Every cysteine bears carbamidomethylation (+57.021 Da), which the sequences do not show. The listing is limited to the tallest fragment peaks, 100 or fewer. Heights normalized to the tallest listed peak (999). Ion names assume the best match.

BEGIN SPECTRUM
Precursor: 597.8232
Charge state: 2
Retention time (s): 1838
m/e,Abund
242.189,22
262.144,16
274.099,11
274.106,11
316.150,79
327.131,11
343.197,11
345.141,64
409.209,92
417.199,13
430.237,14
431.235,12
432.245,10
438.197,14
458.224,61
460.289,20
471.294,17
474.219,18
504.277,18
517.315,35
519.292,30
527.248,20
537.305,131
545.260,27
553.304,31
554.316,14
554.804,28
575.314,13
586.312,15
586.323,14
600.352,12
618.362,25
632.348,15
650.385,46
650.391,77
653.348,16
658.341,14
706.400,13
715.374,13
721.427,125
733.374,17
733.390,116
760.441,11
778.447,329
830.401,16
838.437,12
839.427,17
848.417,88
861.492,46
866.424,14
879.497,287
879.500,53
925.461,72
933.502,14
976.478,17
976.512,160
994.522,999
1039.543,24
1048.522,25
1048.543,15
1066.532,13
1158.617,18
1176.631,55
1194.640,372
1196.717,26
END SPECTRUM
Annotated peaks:
y9	994.522
precursor	1194.640
y7	778.447
y8	879.497
y9-18	976.512
y4	537.305
y6	721.427
y3	409.209
b3	316.150
internal DTGA	345.141
y5	650.385
y8-18	861.492
y4-18	519.292
b6	545.260
b10	1048.522
b6-18	527.248
b5	474.219
y2	262.144
b7	658.341
b9	933.502
b4	417.199
y7-18	760.441
internal DTG	274.106
internal TGAL	343.197
Potential peptides:
* SIDTGALKFDK	99%
Formula: C53H87N13O18
Explained intensity: 73%
Bond coverage: 9 of 10
Neutral mass: 1193.632 Da

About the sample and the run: Origin (species): Chryseobacterium nematophagum. The sample: material: culture supernatant (secreted proteins); genotype: wild type; time: overnight culture; extract: TCA precipitation. Proteins were proteolysed with trypsin. Mass spectrometer: timsTOF HT.